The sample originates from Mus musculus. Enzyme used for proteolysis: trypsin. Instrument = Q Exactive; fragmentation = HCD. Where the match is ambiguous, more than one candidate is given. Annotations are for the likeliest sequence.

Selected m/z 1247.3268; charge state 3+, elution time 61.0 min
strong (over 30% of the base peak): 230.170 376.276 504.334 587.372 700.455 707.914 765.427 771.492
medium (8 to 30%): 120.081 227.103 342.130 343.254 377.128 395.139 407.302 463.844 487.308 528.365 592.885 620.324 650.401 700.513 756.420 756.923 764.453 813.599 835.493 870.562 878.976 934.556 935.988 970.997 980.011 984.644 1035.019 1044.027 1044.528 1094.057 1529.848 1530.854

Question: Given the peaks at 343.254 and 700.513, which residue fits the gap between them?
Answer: The residue mass of lysine (K) with a TMT 6/10/11-plex tag is 357.258, which matches the gap of 357.259.

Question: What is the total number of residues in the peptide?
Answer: Peptide length = 26 residues.

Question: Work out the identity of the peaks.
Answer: 376.276 [y1 +K[TMT6plex]], 504.334 [y2 +Q], 764.453 [y4 +LM[Oxidation]], 835.493 [y5 +A], 934.556 [y6 +V], 343.254 [b1 +[TMT6plex]-L], 700.513 [b2 +K[TMT6plex]], 813.599 [b3 +L], 407.302 [b3++], 463.844 [b4++ +L], 528.365 [b5++ +E], 592.885 [b6++ +E], 650.401 [b7++ +D], 707.914 [b8++ +D], 1529.848 [b9 +D], 765.427 [b9++], 935.988 [b12++ +PED], 1044.027 [b14++ +SE], 487.308 [y2-NH3], 587.372 [y3-CH4SO], 700.455 [y4-CH4SO], 771.492 [y5-CH4SO], 870.562 [y6-CH4SO], 756.420 [b9-H2O++], 970.997 [b13-NH3++], 1035.019 [b14-H2O++], 227.103 [PE internal], 342.130 [DPE internal], 377.128 [C[Carbamidomethyl]SF-H2O internal], 395.139 [C[Carbamidomethyl]SF internal], 120.081 [F immonium], 230.170 [intact tag], 756.923 [b9-H2O++ 13C], 1044.528 [b14++ 13C], 1530.854 [b9 13C]

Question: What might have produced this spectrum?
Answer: [TMT6plex]-LK[TMT6plex]LLEEDDDPEDSEVIC[Carbamidomethyl]SFLVALM[Oxidation]QK[TMT6plex] - 0.99

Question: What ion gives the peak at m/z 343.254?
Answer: The peak at m/z 343.254 is b1: the first residue (L), charge 1+.